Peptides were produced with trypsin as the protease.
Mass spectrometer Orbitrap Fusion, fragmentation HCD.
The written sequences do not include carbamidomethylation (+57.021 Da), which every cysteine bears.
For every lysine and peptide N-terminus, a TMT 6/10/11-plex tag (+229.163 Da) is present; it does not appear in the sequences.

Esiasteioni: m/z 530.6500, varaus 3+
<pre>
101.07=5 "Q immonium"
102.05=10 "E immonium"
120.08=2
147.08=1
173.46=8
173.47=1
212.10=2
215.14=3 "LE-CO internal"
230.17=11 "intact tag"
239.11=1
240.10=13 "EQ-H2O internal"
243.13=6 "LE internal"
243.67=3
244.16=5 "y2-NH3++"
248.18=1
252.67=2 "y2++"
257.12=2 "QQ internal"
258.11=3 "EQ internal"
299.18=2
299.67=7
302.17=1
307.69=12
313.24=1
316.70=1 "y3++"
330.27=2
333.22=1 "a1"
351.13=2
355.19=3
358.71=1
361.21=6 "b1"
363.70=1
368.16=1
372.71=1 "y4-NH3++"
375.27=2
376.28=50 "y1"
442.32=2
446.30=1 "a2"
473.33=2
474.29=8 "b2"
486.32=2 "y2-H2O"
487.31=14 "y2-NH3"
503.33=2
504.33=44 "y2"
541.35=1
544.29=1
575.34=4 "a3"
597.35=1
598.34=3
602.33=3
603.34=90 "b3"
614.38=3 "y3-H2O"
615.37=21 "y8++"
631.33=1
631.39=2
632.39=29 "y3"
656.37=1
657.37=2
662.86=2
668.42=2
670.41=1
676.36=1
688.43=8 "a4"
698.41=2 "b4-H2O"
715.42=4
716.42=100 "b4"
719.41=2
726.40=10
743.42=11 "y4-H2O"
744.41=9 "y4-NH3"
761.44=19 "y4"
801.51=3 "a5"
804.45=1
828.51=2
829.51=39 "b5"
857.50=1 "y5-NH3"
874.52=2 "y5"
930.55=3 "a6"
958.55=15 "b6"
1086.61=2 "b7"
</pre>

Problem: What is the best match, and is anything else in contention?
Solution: MLEILEQQK 0.99

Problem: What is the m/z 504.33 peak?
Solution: Assignment for m/z 504.33: y2, i.e. the last 2 residues (QK), charge 1+.